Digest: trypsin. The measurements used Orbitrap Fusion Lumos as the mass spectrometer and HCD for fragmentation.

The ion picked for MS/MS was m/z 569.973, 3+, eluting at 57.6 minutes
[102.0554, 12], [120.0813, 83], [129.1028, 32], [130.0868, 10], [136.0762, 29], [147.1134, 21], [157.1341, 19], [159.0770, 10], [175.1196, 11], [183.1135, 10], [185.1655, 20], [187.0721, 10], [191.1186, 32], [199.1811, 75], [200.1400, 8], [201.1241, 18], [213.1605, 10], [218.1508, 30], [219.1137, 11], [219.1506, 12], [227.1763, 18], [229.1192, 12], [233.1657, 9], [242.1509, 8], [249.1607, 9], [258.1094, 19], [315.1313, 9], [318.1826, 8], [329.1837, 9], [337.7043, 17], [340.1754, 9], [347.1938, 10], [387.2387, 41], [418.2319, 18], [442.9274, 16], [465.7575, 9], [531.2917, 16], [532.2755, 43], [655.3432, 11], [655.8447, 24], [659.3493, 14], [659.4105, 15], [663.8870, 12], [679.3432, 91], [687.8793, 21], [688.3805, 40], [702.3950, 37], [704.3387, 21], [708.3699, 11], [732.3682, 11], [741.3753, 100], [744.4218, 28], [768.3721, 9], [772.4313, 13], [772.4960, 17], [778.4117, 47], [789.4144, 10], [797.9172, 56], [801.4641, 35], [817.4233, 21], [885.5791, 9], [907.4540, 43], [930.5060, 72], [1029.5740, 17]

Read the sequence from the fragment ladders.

Precursor: m/z 569.973; charge: 3+; neutral mass: 1706.897 Da.

Take water plus a proton (19.018) as the start and read the y series from the C-terminus:
y1 147.1134: +128.0956 = K
y2 218.1508: +71.0374 = A
y3 347.1938: +129.0430 = E
y4 418.2319: +71.0381 = A
y5 532.2755: +114.0436 = N
y6 679.3432: +147.0677 = F
y7 778.4117: +99.0685 = V
y8 907.4540: +129.0423 = E
What remains between the final y ion and the whole peptide (MH+)? 800.45 = a gap, left open

b fragments, read from the N-terminus, starting with one proton (1.007):
b2 227.1763: +226.1690 = a mass that would fit L/I + L/I
b 702.3950: +475.2187 = a gap, left open
b 801.4641: +99.0691 = V
b 930.5060: +129.0419 = E
b 1029.5740: +99.0680 = V

The steps fix <226.1690><475.2187>VEVFNAEAK, where a mass stands for residues that they leave open.

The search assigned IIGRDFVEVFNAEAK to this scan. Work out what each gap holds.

226.1690 Da is II, whose residues add up to 226.168.
475.2187 Da is GRDF, whose residues add up to 475.218.
Calculated mass 1706.899 Da; observed 1706.897 Da.

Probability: 0.99
Explained peaks: 147.1134: y1+; 218.1508: y2+; 347.1938: y3+; 418.2319: y4+; 532.2755: y5+; 679.3432: y6+; 340.1754: y6++; 778.4117: y7+; 907.4540: y8+; 741.3753: y13++; 797.9172: y14++; 227.1763: b2+; 702.3950: b6+; 801.4641: b7+; 930.5060: b8+; 465.7575: b8++; 1029.5740: b9+; 129.1028: y1-H2O+; 130.0868: y1-NH3+; 200.1400: y2-H2O+; 201.1241: y2-NH3+; 329.1837: y3-H2O+; 732.3682: y13-H2O++; 199.1811: a2+; 229.1192: internal-VE; 315.1313: internal-NAE; 102.0554: imm(E); 120.0813: imm(F)